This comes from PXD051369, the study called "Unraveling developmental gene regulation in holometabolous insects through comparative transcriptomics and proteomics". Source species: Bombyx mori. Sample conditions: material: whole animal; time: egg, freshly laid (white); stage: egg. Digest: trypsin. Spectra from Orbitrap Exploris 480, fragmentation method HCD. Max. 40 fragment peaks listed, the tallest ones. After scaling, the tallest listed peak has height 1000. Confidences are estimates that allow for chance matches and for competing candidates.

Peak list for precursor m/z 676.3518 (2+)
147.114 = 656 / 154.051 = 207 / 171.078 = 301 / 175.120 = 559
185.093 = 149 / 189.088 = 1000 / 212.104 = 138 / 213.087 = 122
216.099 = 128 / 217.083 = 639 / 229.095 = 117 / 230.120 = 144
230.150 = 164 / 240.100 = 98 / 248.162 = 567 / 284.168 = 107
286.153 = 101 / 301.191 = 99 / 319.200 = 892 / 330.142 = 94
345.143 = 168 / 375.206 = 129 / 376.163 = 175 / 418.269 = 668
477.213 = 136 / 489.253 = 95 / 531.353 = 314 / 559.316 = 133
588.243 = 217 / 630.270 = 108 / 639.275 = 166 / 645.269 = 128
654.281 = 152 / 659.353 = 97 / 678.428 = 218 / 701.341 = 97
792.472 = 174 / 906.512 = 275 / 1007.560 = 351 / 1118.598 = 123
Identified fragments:
ion	m/z
y1	147.11
a2	189.09
int TN	216.10
b2	217.08
int NN	229.10
y2-H2O	230.15
y2	248.16
y3-H2O	301.19
y3	319.20
int TNN	330.14
b3	345.14
int NFI	375.21
int NNF	376.16
y4	418.27
int TNNF	477.21
y5	531.35
y6	678.43
y7	792.47
y8	906.51
y9	1007.56
y10-NH3	1118.60
Best hit: SEQTNNFIVATK [99%]
Formula: C58H94N16O21 | Precursor mass error: +8.2 ppm | Explained intensity: 69% | Source protein: Stathmin (692907, A0A8R2C7C4) | Observed mass: 1350.689 Da | Order not fixed by the main ion series: S1-E2